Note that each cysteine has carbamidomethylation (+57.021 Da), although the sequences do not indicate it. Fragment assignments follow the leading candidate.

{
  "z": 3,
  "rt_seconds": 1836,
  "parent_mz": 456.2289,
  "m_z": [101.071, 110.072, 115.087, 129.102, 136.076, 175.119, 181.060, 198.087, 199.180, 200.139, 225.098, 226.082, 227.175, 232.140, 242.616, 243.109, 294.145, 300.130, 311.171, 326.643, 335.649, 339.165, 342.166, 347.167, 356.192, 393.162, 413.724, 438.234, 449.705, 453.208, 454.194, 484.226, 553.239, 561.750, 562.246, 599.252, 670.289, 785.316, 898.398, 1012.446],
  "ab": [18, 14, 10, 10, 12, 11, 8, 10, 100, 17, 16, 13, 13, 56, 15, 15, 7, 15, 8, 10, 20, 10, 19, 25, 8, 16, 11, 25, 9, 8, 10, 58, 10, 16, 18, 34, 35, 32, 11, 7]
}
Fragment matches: 175.119: y1 +R, 232.140: y2 +G, 347.167: y3 +D, 484.226: y4 +H, 242.616: y4^2, 599.252: y5 +N(deam), 300.130: y5^2, 670.289: y6 +A, 335.649: y6^2, 785.316: y7 +D, 393.162: y7^2, 898.398: y8 +L, 449.705: y8^2, 1012.446: y9 +N, 227.175: b2 +LI, 326.643: y6-18^2, 561.750: y10-18^2, 562.246: y10-17^2, 199.180: a2, 243.109: internal QN, 356.192: internal IQN, 101.071: immonium Q, 110.072: immonium H
Likeliest peptide: LIQNLDAN(deam)HDGR
Estimated confidence: 0.99
PTMs: deamidation on N8; Elemental formula: C56H91N19O21; Theoretical neutral mass: 1365.6637 Da; Mass error: +0.9 ppm; Bond coverage: 10 of 11; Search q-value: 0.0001; Source protein: Protein S100-A16 (S100A16, Q96FQ6); Observed mass: 1365.665 Da; Stretches of unproven order: none

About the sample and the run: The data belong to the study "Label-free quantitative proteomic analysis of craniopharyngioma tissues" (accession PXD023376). The sample was prepared from Homo sapiens. Enzyme used for proteolysis: trypsin. Fragmentation by HCD; spectra measured on Q Exactive Plus.